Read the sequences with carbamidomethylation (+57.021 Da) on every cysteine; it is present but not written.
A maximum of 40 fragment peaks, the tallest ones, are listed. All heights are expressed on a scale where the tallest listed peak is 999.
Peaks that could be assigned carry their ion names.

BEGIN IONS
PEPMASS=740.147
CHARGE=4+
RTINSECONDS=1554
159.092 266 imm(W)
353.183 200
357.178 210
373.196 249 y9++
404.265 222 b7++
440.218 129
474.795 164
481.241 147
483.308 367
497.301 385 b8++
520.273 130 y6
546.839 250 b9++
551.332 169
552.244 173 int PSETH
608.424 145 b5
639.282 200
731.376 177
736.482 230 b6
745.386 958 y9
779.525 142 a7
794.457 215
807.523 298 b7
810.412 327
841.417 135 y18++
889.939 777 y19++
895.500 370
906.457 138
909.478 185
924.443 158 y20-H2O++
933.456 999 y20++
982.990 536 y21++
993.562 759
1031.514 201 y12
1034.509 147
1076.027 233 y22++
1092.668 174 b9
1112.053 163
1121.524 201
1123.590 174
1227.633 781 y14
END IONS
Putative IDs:
1) RKPLLQAWVSPSETHPVSAQPGAGTGSAK	0.90
Modified residues: none | Intensity explained: 63% | Backbone bonds with an ion: 11 of 28 | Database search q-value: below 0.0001

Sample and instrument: The sample was sourced from Homo sapiens. Sample conditions: strain: HEK-293T; material: cells; genotype: Flag-CDK4 overexpression; treatment: anti-Flag immunoprecipitation; time: 48 h after transfection; extract: Flag M2-agarose pull-down, SDS-PAGE. The digesting enzyme was trypsin. The mass spectrometer used was Orbitrap Fusion Lumos, with HCD as the fragmentation method.